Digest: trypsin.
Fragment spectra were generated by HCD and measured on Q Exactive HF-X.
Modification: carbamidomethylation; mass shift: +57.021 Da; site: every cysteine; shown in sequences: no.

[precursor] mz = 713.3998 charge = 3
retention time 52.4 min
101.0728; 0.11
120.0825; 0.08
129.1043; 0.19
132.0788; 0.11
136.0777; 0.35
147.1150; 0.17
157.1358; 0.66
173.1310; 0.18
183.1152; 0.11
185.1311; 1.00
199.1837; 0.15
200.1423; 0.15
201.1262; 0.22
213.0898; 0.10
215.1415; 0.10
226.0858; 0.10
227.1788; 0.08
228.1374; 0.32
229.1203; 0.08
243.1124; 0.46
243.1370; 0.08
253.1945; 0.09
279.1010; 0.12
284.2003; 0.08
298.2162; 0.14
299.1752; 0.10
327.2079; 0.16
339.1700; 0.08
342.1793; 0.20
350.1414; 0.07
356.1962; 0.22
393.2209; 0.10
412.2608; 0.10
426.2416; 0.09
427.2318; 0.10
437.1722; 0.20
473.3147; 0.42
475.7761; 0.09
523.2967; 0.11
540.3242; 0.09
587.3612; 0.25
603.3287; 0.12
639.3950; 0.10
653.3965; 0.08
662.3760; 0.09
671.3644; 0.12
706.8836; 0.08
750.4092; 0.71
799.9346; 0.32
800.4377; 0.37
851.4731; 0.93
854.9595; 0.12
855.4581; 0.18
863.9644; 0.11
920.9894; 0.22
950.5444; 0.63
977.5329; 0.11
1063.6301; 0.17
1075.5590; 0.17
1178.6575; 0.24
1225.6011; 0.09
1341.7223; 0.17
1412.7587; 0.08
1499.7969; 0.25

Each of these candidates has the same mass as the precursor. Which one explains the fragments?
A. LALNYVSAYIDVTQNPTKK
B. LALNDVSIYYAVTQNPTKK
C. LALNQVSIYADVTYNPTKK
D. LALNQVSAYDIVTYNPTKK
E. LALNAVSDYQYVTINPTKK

D = LALNQVSAYDIVTYNPTKK. b and y ions with a match: 9 for A, 9 for B, 20 for C, 24 for D and 11 for E.

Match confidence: 99%
Peak assignments: {"101.0728": "immonium Q", "129.1043": "y1-H2O", "136.0777": "immonium Y", "147.1150": "y1", "157.1358": "a2", "173.1310": "int VT-CO", "183.1152": "int VT-H2O", "185.1311": "b2", "200.1423": "int LN-CO", "201.1262": "int VT", "228.1374": "int LN", "229.1203": "int DI", "243.1124": "int NQ", "279.1010": "int YD", "298.2162": "b3", "299.1752": "int ALN", "327.2079": "int PTK", "342.1793": "int NQV", "350.1414": "int AYD", "356.1962": "int LNQ", "412.2608": "b4", "426.2416": "y7²⁺", "437.1722": "int SAYD", "473.3147": "y4", "475.7761": "y8²⁺", "523.2967": "b5-NH3", "540.3242": "b5", "587.3612": "y5", "639.3950": "b6", "671.3644": "y11²⁺", "706.8836": "y12²⁺", "799.9346": "y14²⁺", "800.4377": "y14²⁺ M+1", "851.4731": "y7", "854.9595": "y15-H2O²⁺", "855.4581": "y15-NH3²⁺", "863.9644": "y15²⁺", "920.9894": "y16²⁺", "950.5444": "y8", "977.5329": "y17²⁺", "1063.6301": "y9", "1075.5590": "b10", "1178.6575": "y10", "1341.7223": "y11", "1412.7587": "y12", "1499.7969": "y13"}